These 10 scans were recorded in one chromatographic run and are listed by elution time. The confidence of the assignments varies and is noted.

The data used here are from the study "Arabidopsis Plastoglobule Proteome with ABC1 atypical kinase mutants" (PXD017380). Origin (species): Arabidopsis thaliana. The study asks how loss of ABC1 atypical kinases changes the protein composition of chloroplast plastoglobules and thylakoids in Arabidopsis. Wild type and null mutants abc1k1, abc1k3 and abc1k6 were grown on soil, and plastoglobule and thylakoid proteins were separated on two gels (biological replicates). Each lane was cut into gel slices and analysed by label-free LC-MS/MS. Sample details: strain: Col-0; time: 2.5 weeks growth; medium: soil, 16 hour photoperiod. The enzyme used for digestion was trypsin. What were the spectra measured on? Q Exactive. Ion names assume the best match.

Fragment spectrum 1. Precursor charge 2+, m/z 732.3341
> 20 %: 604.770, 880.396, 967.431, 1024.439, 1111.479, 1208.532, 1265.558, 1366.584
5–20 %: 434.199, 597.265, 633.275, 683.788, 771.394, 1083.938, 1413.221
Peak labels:
- 434.199: y4
- 597.265: y5 +Y
- 880.396: y7 +PW
- 967.431: y8 +S
- 1024.439: y9 +G
- 1111.479: y10 +S
- 1208.532: y11 +P
- 604.770: y11^2
- 1265.558: y12 +G
- 633.275: y12^2
- 1366.584: y13 +T
Candidates, best first: {"PTGPSGSPWYGSDR": "confident"}
PTMs: none
Residues whose order the peaks leave open: P8-W9, G11-R14

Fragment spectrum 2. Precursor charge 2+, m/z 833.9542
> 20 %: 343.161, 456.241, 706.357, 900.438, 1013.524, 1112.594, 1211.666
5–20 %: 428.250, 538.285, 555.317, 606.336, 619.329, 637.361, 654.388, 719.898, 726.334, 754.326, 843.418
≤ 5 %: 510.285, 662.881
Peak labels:
- 619.329: y6
- 706.357: y7 +S
- 843.418: y8 +H
- 900.438: y9 +G
- 1013.524: y10 +I
- 1112.594: y11 +V
- 1211.666: y12 +V
- 606.336: y12^2
- 662.881: y13^2 +I
- 719.898: y14^2 +N
- 343.161: b3 +VEN
- 456.241: b4 +I
- 555.317: b5 +V
- 654.388: b6 +V
- 538.285: b5-NH3
- 637.361: b6-NH3
- 428.250: a4
Candidates, best first: {"VENIVVIGHSAC[Propionamide]GGIK": "leaning"}

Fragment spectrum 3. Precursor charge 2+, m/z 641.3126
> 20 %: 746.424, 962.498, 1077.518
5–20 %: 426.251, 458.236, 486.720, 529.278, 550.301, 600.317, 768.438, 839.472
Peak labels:
- 550.301: y5
- 746.424: y7 +PV
- 962.498: y9 +SE
- 1077.518: y10 +D
- 458.236: PVFN internal
- 529.278: PVFNA internal
- 600.317: PVFNAA internal
Candidates, best first: {"GFDSEPVFNAAK": "fairly confident"}
PTMs: none
Residues whose order the peaks leave open: G1-F2, S4-E5, P6-V7, F8-K12

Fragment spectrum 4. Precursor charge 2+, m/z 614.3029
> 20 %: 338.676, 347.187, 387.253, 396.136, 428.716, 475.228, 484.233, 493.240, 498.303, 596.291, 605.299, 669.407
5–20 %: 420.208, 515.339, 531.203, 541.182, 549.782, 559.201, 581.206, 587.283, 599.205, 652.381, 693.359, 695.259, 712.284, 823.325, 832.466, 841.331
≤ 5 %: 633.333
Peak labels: no ion series assigned
Candidates, best first: none found

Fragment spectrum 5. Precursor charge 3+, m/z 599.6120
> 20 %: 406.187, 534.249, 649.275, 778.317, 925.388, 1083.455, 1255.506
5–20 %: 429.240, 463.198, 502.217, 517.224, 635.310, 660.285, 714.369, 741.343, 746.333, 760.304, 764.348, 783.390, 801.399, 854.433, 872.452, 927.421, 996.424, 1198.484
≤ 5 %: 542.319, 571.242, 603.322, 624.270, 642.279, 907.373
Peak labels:
- 406.187: y3 +C[Carbamidomethyl]GR[Methyl]
- 534.249: y4 +Q
- 649.275: y5 +D
- 778.317: y6 +E
- 925.388: y7 +F
- 463.198: y7^2
- 996.424: y8 +A
- 1083.455: y9 +S
- 1198.484: y10 +D
- 1255.506: y11 +G
- 429.240: b4
- 542.319: b5 +L
- 714.369: b7 +GD
- 801.399: b8 +S
- 517.224: y4-NH3
- 760.304: y6-H2O
- 907.373: y7-H2O
- 783.390: b8-H2O
- 854.433: b9-H2O
Candidates, best first: {"VISELGDSAFEDQC[Carbamidomethyl]GR[Methyl]": "fairly confident"}
PTMs: carbamidomethylation on C14 and methylation on R16
Residues whose order the peaks leave open: V1-E4, C14-R16

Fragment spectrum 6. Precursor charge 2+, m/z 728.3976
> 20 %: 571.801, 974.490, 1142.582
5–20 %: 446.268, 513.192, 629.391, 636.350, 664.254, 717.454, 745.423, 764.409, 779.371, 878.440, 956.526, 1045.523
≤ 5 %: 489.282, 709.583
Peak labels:
- 446.268: y4
- 745.423: y7 +DAI
- 974.490: y9 +ND
- 1045.523: y10 +A
- 1142.582: y11 +P
- 571.801: y11^2
- 513.192: PANDD internal
Candidates, best first: {"ISIPANDDAIASIR": "fairly confident"}
PTMs: none
Residues whose order the peaks leave open: I1-I3, N6-D7, D8-I10, A11-R14

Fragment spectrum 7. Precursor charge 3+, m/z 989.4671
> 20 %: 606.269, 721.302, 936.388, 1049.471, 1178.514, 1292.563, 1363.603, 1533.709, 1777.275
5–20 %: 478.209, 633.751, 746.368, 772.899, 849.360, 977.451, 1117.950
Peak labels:
- 478.209: y3 +C[Carbamidomethyl]E[Methyl]R
- 606.269: y5 +GA
- 721.302: y6 +D
- 849.360: y7 +Q
- 936.388: y8 +S
- 1049.471: y9 +L
- 1178.514: y10 +E
- 1292.563: y11 +N
- 1363.603: y12 +A
- 1533.709: y14 +GL
Candidates, best first: {"WQNKPIEFFNEGLANELSQDGAC[Carbamidomethyl]E[Methyl]R": "doubtful", "WQNKPIEFFNEGLANELSQDGAC[Carbamidomethyl]ER[Methyl]": "doubtful"}

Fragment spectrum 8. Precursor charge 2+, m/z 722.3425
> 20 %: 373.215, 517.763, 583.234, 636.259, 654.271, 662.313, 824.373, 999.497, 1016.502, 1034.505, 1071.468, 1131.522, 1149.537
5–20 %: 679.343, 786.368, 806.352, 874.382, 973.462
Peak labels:
- 373.215: y3 +PEK
- 583.234: y5 +AD[Cation:Al]
- 654.271: y6 +A
- 824.373: y8 +GL
- 1034.505: y10 +PL
- 517.763: y10^2
- 1149.537: y11 +D
- 1071.468: b10
- 636.259: y6-H2O
- 806.352: y8-H2O
- 1016.502: y10-H2O
- 1131.522: y11-H2O
Candidates, best first: {"FFDPLGLAADPEK, carrying an aluminium ion in place of three protons (+23.958 Da) at an undetermined site": "fairly confident"}

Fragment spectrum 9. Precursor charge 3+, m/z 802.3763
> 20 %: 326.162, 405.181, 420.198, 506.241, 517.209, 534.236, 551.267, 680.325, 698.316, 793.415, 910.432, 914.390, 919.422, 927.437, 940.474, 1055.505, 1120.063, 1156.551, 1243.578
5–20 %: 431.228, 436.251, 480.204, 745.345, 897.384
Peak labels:
- 436.251: y3 +W[Trp->Kynurenin]VK
- 680.325: y5 +ED
- 793.415: y6 +I
- 940.474: y7 +F
- 1055.505: y8 +D
- 1156.551: y9 +T
- 1243.578: y10 +S
- 927.437: y16^2
- 405.181: b4
- 534.236: b5-H2O
Candidates, best first: {"GLM[Oxidation]SFPLDGNNSTDFIEDW[Trp->Kynurenin]VK": "tentative"}

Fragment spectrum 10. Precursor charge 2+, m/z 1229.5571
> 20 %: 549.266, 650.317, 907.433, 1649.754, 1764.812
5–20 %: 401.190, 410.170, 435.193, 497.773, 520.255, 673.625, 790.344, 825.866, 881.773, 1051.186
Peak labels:
- 549.266: y4
- 650.317: y5 +T
- 907.433: y7 +WA
- 1649.754: y14
- 401.190: b3 +WVD
- 435.193: y3-NH3
- 410.170: DFF internal
Candidates, best first: {"WVDFFNPDSQSVEWATPW[Dioxidation]SK": "doubtful"}